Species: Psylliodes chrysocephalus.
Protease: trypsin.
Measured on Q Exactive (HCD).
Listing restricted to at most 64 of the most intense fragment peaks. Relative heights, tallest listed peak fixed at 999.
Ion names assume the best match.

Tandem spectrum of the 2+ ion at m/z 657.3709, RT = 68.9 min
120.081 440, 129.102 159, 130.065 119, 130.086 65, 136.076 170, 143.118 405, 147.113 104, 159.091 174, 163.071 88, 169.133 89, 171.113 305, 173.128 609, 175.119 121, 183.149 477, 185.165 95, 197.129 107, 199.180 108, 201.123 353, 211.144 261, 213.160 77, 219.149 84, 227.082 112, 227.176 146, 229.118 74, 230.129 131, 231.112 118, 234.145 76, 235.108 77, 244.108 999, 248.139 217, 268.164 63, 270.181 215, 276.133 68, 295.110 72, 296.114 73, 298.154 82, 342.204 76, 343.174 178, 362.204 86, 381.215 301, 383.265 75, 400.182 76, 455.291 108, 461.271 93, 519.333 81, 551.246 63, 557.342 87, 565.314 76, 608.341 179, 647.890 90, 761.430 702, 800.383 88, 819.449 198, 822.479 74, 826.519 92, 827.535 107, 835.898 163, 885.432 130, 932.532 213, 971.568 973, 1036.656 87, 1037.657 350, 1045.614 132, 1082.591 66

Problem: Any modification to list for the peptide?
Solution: No.

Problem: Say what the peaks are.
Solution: 136.08 [imm Y], 159.09 [imm W], 175.12 [y1], 244.11 [b2], 343.17 [b3], 381.22 [y6++], 565.31 [y4], 761.43 [y6], 971.57 [y8]

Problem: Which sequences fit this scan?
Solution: {"WGVPIPVLYNR": "firm"}

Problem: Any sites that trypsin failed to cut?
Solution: No site was missed.